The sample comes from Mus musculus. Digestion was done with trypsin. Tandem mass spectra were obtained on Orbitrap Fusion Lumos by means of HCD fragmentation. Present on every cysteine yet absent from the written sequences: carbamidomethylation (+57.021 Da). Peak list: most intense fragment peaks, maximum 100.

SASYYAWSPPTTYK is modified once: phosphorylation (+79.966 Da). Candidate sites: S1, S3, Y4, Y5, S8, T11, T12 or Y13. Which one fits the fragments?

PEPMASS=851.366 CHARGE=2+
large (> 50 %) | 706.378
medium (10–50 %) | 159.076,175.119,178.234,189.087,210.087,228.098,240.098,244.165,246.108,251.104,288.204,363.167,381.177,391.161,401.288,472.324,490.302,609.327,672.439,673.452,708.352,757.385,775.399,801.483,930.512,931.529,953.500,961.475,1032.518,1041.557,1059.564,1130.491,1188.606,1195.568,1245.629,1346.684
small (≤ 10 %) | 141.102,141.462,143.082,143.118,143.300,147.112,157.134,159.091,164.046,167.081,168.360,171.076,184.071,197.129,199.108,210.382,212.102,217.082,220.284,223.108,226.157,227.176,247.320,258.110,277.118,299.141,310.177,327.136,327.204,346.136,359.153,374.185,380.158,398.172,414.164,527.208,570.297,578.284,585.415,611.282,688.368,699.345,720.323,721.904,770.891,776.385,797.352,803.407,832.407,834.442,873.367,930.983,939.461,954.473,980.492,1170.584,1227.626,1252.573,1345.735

y7 at 873.367 and y9 at 1130.491: consistent with S8, not with Y5. The fragment evidence, y5 at 609.327 and y6 at 706.378, agrees with S8 but not with T11. Modification at S8 explains y7 at 873.367 and y9 at 1130.491; modification at Y4 does not. S8 is the site: SASYYAWS[Phospho]PPTTYK.

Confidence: confident
Fragment matches: 706.378: y6; 961.475: y8-H3PO4; 228.098: b3-H2O; 1032.518: y9-H3PO4; 775.399: y7-H3PO4; 1195.568: y10-H3PO4; 246.108: b3; 1130.491: y9; 159.076: b2; 391.161: b4-H2O; 609.327: y5; 873.367: y7; 310.177: y2; 688.368: y6-H2O; 414.164: int. SYY; 159.091: imm W; 147.112: y1; 398.172: int. YYA